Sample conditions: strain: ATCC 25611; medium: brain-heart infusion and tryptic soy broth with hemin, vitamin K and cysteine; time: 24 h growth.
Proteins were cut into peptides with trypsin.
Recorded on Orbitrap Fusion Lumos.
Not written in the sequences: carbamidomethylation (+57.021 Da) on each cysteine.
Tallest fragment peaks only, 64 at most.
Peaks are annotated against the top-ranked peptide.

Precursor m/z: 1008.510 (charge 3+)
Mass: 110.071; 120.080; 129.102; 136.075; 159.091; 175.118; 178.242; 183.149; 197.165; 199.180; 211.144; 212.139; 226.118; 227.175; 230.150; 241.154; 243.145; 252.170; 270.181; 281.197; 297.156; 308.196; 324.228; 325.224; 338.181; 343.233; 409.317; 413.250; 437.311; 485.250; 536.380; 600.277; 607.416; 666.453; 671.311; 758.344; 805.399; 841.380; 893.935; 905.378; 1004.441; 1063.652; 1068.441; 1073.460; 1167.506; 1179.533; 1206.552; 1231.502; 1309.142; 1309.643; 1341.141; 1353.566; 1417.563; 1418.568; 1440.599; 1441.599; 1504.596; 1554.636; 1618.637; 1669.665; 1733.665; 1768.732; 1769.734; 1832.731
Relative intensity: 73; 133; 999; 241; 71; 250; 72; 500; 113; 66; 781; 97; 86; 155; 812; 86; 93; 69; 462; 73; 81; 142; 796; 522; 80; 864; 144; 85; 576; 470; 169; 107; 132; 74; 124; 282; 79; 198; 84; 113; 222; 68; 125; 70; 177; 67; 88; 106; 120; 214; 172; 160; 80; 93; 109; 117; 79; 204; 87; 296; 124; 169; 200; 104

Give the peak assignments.
175.118 is y1 | 338.181 is y2 | 485.250 is y3 | 600.277 is y4 | 671.311 is y5 | 758.344 is y6 | 905.378 is y7 | 1068.441 is y8 | 1231.502 is y9 | 1417.563 is y11 | 1504.596 is y12 | 1618.637 is y13 | 1733.665 is y14 | 1832.731 is y15 | 1073.460 is y18++ | 1179.533 is y20++ | 1341.141 is y23++ | 230.150 is b2 | 343.233 is b3 | 666.453 is b6 | 841.380 is y7-CH4SO | 1004.441 is y8-CH4SO | 1167.506 is y9-CH4SO | 1353.566 is y11-CH4SO | 1440.599 is y12-CH4SO | 1554.636 is y13-CH4SO | 1669.665 is y14-CH4SO | 1768.732 is y15-CH4SO | 1309.142 is y23-CH4SO++ | 212.139 is b2-H2O | 325.224 is b3-H2O | 324.228 is int LPI | 413.250 is int VANK | 437.311 is int LPII | 536.380 is int PIILV | 607.416 is int PIILVA | 120.080 is imm(F) | 136.075 is imm(Y) | 1309.643 is y23-CH4SO++ iso1 | 1418.568 is y11 iso1 | 1441.599 is y12-CH4SO iso1 | 1769.734 is y15-CH4SO iso1

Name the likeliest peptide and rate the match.
TKLPIILVANKVDNSGEYYM(ox)SADFYR
Estimated probability: 99%

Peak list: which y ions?
y1, y2, y3, y4, y5, y6, y7, y8, y9, y11, y12, y13, y14, y15, y18, y20 and y23.

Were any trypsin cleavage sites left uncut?
The chain stayed uncut after K2 and K11, which makes 2.

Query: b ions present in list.
b2, b3 and b6.